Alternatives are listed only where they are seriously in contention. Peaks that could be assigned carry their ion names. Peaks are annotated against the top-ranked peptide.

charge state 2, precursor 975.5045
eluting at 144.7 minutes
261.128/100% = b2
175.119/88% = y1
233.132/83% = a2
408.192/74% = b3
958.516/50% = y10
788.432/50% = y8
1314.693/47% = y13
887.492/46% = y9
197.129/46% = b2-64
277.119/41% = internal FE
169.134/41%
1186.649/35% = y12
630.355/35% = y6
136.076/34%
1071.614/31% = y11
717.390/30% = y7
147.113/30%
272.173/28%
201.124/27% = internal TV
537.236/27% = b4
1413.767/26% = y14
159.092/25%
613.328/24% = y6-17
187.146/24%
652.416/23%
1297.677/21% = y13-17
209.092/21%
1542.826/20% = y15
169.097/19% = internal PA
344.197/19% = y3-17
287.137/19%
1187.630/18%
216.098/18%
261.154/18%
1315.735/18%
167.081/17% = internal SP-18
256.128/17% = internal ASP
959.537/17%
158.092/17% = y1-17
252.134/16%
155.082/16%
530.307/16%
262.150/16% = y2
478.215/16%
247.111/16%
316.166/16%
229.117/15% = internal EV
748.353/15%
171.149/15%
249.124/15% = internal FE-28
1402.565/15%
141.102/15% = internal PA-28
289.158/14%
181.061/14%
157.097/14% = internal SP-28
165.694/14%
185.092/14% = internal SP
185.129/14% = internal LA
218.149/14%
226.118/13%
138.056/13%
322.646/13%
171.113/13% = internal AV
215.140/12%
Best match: M(ox)LFEVQDLAVASPATVSR (uncertain); else M(ox)IFEVQDLAVASPATVSR (uncertain)
Precursor neutral mass: 1948.994 Da

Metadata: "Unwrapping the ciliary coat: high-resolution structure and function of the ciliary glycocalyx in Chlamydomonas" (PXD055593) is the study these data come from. The sample is from Chlamydomonas reinhardtii. Experimental condition: strain: M32; genotype: wild type; material: isolated cilia. Proteins were subjected to digestion with trypsin. The spectra come from Q Exactive HF, and fragmentation was by HCD.